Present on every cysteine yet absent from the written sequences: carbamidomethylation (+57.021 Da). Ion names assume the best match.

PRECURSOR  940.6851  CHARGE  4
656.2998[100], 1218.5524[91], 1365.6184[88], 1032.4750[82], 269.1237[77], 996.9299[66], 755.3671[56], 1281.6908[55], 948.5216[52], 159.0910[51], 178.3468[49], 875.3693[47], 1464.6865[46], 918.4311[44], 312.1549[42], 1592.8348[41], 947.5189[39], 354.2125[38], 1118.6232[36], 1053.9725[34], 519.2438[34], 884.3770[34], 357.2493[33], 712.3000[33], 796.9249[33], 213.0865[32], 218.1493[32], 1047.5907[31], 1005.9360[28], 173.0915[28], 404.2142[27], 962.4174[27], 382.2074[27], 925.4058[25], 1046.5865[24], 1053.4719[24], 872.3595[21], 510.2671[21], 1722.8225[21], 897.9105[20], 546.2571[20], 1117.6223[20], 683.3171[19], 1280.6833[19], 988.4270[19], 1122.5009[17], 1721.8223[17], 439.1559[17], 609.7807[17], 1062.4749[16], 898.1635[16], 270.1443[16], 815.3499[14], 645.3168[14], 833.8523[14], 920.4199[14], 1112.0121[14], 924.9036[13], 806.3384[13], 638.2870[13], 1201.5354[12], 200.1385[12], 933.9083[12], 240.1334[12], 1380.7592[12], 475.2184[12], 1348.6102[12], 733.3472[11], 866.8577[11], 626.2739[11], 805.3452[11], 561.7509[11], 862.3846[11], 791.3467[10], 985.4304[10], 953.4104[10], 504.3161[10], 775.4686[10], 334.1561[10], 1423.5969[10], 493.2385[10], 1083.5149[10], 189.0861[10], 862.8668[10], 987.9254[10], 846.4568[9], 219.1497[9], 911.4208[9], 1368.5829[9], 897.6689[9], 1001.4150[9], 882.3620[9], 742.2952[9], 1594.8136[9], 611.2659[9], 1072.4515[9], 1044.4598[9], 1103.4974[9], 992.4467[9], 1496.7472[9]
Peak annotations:
m/z 218.1493: y2 +AK
m/z 404.2142: y4 +GE
m/z 519.2438: y5 +D
m/z 656.2998: y6 +H
m/z 755.3671: y7 +V
m/z 918.4311: y8 +Y
m/z 1032.4750: y9 +N
m/z 1218.5524: y10 +W
m/z 609.7807: y10(2+)
m/z 1365.6184: y11 +F
m/z 683.3171: y11(2+)
m/z 1464.6865: y12 +V
m/z 1721.8223: y15 +GSI
m/z 173.0915: b2 +AT
m/z 270.1443: b3 +P
m/z 200.1385: y2-H2O
m/z 638.2870: y6-H2O
m/z 1201.5354: y10-NH3
m/z 269.1237: int(PGN)
m/z 382.2074: int(PGNI)
m/z 439.1559: int(HEGD)
m/z 510.2671: int(PGNIQ)
m/z 159.0910: W immonium
m/z 1722.8225: y15 13C
Hits:
#1 ATPGNIQSCDLHEGDWGTVGSIVFWNYVHDGEAK (0.90)
PTMs: only the fixed ones; Elemental formula: C166H239N45O54S; Calculated mass: 3758.7060 Da; Mass error: +1.4 ppm; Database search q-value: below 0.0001; Neutral mass: 3758.711 Da; Order not shown by the fragments: A1-T2, G4-V19, G20-I22, G31-E32, A33-K34

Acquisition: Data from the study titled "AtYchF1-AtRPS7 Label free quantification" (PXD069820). Material from Arabidopsis thaliana was analysed. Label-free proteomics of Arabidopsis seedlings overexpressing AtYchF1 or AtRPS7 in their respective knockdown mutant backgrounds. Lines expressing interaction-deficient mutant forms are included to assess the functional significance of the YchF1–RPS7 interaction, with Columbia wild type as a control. Recorded for this sample: material: whole seedlings; time: 11 days old. Enzymatic digestion was performed using trypsin. Precursors were fragmented using HCD; instrument: Orbitrap Fusion Lumos.